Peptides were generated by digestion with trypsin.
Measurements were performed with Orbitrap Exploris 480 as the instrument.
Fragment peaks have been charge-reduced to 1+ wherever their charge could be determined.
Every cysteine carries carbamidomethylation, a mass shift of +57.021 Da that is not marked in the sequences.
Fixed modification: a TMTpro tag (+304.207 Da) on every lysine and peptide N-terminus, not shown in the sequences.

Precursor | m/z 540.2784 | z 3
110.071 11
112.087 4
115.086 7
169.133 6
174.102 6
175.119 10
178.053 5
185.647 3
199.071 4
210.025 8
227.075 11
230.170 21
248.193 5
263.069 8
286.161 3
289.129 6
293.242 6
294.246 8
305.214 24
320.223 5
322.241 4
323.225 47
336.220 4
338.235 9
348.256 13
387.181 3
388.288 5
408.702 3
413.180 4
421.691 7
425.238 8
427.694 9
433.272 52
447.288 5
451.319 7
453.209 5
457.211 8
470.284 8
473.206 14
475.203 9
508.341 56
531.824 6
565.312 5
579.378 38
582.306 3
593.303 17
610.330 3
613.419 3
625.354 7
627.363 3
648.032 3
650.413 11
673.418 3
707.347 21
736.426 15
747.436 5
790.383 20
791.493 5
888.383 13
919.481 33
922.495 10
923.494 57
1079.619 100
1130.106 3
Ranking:
* QCNM(ox)DAAGK: 0.99
Modifications: oxidation on M4
Chemical formula: C53[13C]14H113N15[15N]4O22S2
Monoisotopic mass: 1617.8100 Da
Error: +2.1 ppm
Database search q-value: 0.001
Observed mass: 1617.813 Da
Ion assignments: y1 = 451.319 | y2 = 508.341 | y3 = 579.378 | y4 = 650.413 | b1 = 433.272 | b2 = 593.303 | b3 = 707.347 | y5-18 = 747.436 | b4-64 = 790.383 | a2 = 565.312 | whole tag = 305.214